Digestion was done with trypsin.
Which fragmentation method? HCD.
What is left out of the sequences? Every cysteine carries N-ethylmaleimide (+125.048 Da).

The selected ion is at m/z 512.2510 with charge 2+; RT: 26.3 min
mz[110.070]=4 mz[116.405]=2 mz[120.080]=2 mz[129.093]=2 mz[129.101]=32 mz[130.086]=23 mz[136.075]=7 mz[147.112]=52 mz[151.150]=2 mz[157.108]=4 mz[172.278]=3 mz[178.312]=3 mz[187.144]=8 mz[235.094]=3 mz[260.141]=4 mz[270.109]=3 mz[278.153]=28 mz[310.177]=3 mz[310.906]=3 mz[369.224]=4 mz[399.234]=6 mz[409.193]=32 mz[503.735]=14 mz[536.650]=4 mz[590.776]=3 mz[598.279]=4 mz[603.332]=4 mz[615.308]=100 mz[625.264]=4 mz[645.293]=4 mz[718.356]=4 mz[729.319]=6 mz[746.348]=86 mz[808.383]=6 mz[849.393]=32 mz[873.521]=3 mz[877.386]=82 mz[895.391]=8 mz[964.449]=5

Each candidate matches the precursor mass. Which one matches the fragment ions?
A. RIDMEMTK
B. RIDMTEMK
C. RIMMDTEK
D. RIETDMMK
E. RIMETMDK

(D)

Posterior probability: 95%
Identified fragments:
* 147.11 = y1+
* 278.15 = y2+
* 409.19 = y3+
* 625.26 = y5+
* 399.23 = b3+
* 615.31 = b5+
* 746.35 = b6+
* 877.39 = b7+
* 129.10 = y1-H2O+
* 130.09 = y1-NH3+
* 260.14 = y2-H2O+
* 598.28 = b5-NH3+
* 729.32 = b6-NH3+
* 718.36 = a6+
* 849.39 = a7+
* 503.74 = parent-NH3++